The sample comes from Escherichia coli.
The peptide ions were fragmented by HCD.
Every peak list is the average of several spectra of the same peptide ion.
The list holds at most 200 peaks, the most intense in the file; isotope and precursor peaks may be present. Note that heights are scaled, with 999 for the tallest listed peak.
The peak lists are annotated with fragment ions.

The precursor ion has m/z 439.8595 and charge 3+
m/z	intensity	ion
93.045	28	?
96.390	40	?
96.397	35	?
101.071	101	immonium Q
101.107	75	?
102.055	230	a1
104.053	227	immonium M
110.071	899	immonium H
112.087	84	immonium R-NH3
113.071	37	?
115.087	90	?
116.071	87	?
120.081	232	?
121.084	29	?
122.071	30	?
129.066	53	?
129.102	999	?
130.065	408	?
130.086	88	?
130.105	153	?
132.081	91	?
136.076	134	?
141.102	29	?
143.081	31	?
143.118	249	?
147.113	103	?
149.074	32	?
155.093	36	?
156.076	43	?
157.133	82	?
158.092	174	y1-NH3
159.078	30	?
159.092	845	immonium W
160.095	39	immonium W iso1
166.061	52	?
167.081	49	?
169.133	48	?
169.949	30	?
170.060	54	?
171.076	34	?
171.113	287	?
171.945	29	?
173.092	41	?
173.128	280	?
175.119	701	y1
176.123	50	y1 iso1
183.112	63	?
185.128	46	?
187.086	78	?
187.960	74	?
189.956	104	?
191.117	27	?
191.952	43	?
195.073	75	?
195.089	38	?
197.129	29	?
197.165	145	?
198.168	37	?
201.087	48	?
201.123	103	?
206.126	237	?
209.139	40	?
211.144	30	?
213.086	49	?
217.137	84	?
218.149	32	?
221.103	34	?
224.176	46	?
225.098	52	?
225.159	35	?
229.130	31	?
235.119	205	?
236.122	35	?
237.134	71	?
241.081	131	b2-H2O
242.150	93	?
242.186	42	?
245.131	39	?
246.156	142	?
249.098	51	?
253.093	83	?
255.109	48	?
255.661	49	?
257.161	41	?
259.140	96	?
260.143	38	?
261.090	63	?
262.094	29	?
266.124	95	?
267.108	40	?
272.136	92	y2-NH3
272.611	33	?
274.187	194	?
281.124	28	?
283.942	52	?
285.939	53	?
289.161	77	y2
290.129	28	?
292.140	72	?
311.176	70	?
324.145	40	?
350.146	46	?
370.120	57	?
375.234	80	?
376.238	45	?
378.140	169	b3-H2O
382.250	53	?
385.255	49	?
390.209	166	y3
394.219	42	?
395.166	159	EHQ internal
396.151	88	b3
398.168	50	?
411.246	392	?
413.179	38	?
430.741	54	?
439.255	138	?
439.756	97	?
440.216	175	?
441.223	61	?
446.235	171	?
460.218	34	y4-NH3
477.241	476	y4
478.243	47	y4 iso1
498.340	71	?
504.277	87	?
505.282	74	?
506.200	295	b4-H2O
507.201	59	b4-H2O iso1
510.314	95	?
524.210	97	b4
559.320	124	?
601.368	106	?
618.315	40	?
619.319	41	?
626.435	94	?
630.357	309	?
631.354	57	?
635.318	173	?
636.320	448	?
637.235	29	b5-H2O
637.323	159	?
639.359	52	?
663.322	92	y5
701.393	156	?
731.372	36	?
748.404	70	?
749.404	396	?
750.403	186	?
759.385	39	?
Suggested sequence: EEHQMWSTNR (near certain, 99%)
Modified residues: none
Elemental formula: C54H80N18O19S
Monoisotopic mass: 1316.5568 Da
Explained intensity: 31%